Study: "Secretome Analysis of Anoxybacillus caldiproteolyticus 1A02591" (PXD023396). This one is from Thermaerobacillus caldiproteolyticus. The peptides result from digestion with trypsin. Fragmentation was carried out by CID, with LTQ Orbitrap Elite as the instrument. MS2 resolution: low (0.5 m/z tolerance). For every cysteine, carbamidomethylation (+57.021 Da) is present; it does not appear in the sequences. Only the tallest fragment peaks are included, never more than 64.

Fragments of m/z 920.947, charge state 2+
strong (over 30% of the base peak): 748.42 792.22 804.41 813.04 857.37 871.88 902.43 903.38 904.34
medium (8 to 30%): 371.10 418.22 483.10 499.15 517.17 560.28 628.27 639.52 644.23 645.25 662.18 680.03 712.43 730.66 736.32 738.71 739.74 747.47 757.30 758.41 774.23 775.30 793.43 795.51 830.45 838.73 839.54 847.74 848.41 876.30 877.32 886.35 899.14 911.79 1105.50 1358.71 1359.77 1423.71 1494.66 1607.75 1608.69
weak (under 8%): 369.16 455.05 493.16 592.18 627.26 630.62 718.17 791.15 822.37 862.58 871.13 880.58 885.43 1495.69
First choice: TDEHPRPQTTMEALSK
Confidence in the match: confident
Alternative assignments: none found
PTMs: none | Theoretical neutral mass: 1839.8785 Da | Explained intensity: 36% | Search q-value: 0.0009 | From protein: acetyl-CoA C-acetyltransferase (HNR31_002969, A0A7W0C0Y2) | Protein's organism: Thermaerobacillus caldiproteolyticus
Peak assignments: {"y4": 418.22, "a4": 455.05, "b4": 483.10, "y12²⁺": 680.03, "b12²⁺": 712.43, "b6-H2O": 718.17, "b6": 736.32, "y13²⁺": 748.42, "b14²⁺": 804.41, "y14²⁺": 813.04, "y8-H2O": 862.58, "y8": 880.58, "prec-H2O²⁺": 911.79, "y10": 1105.50, "y12": 1358.71, "y12 iso1": 1359.77, "b12": 1423.71, "b13": 1494.66, "b14": 1607.75, "b14 iso1": 1608.69}